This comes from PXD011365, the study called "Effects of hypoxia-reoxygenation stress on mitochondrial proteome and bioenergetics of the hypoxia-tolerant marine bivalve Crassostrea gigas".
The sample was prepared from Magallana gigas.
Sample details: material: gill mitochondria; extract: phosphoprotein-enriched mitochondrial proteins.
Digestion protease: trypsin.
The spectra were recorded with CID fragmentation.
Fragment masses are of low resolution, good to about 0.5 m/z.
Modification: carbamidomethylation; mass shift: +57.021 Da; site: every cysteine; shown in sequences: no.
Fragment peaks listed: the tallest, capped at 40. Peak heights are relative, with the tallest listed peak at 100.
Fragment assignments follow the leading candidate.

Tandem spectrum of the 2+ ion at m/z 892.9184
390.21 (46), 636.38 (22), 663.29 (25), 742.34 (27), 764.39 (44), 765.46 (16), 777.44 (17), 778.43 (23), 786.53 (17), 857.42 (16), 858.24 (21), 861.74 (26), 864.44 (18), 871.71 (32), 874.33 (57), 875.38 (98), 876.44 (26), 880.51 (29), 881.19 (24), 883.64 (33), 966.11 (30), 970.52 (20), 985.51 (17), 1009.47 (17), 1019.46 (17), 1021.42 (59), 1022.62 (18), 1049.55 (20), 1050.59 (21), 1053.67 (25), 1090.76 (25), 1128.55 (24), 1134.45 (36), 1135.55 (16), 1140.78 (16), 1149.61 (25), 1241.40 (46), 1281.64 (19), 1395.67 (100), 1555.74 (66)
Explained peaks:
390.21 y3
636.38 y5
1021.42 y8
1134.45 y9
1281.64 y10
1149.61 b9
1395.67 b11
1555.74 b12
764.39 y6 or b6
875.38 y7-NH3 or b7-H2O
883.64 p-H2O^2+
1135.55 y9 13C
Hits:
1) FQDLFLEQQFVCPN: 0.99
Modified residues: only the fixed ones
Molecular formula: C82H117N19O24S
Calculated monoisotopic mass: 1783.8240 Da
Intensity explained: 46%
Backbone bonds with an ion: 6 of 13
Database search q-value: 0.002
Cleavage: one end was not made by the enzyme